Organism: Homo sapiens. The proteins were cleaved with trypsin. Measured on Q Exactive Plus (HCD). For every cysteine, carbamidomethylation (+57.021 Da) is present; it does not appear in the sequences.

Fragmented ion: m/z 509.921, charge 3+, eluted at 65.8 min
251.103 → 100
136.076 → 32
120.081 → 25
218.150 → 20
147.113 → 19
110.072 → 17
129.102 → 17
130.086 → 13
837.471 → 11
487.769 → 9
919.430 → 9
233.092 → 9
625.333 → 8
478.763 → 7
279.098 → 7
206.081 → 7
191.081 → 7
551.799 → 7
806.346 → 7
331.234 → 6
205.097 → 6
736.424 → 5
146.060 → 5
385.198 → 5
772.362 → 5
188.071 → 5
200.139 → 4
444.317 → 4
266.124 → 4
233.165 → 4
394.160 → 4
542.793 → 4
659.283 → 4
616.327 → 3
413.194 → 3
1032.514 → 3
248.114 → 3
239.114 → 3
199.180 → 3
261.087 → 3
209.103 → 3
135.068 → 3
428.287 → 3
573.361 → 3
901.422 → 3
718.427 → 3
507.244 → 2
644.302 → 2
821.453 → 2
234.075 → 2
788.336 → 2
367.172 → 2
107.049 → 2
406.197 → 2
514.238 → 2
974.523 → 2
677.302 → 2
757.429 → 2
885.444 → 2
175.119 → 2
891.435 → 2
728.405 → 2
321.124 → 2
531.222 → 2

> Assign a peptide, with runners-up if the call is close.
DYFGAHTYELLAK
Confidence in the match: high
Close rivals: -

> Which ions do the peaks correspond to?
251.10 = a2; 136.08 = imm(Y); 120.08 = imm(F); 218.15 = y2; 147.11 = y1; 110.07 = imm(H); 129.10 = y1-H2O; 130.09 = y1-NH3; 837.47 = y7; 487.77 = y8^2+; 625.33 = y11^2+; 478.76 = y8-H2O^2+; 279.10 = b2; 551.80 = y10^2+; 331.23 = y3; 205.10 = FG internal; 736.42 = y6; 200.14 = y2-H2O; 444.32 = y4; 266.12 = GAH internal; 394.16 = TYE internal; 542.79 = y10-H2O^2+; 616.33 = y11-H2O^2+; 413.19 = FGAH internal; 239.11 = HT internal; 261.09 = b2-H2O; 209.10 = AH internal; 573.36 = y5; 507.24 = TYEL internal; 367.17 = GAHT internal; 406.20 = YEL internal; 974.52 = y8; 531.22 = HTYE internal

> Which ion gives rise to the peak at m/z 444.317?
The signal at m/z 444.317 is annotated y4: the last 4 residues (LLAK), charge 1+.